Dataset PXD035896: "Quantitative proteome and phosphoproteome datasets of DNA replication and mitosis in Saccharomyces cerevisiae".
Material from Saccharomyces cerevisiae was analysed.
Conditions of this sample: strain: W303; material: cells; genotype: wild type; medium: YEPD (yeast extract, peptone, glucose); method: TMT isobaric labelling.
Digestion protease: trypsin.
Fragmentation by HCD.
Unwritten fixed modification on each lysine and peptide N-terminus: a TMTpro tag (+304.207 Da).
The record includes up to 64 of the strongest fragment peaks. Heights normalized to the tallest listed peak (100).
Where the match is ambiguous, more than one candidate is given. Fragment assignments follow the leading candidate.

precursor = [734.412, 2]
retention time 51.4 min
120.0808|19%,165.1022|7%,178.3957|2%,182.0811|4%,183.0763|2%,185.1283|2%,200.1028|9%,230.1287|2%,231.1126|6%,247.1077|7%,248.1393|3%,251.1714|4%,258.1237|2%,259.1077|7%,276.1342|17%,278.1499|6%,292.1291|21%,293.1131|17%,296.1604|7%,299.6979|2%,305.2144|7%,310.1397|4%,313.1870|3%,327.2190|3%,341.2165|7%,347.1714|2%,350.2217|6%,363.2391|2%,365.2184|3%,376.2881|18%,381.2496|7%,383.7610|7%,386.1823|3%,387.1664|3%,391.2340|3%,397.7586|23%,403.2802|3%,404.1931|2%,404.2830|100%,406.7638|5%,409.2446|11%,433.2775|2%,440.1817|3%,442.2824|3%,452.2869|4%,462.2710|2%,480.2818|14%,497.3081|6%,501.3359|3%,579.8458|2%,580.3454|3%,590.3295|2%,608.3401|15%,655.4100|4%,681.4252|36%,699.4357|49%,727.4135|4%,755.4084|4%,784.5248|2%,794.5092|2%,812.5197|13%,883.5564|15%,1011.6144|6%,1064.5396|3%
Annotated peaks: y1 +Y = 182.0811, y2 +Q = 310.1397, y9 = 1064.5396, b1 +V = 404.2830, b2 +P = 501.3359, b4 +PT = 699.4357, b5 +I = 812.5197, b6 +A = 883.5564, b7 +Q = 1011.6144, y2-H2O = 292.1291, y2-NH3 = 293.1131, y3-NH3 = 440.1817, b4-H2O = 681.4252, b5-H2O = 794.5092, a1 = 376.2881, a5 = 784.5248, int IA = 185.1283, int AQ = 200.1028, int QF-CO = 248.1393, int QF = 276.1342, int PPT-H2O = 278.1499, int PPT = 296.1604, int IAQ = 313.1870, int AQF = 347.1714, int QFQ = 404.1931, int PPTI = 409.2446, int PPTIA = 480.2818, int PPTIAQ = 608.3401, immonium F = 120.0808, whole tag = 305.2144
Proposed peptides: {"VPPTIAQFQY": 0.99}
Modified residues: only the fixed ones
Explained intensity: 73%
Backbone bonds with an ion: 8 of 9
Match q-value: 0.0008
Observed mass: 1466.809 Da
Cleavage: one end was not made by the enzyme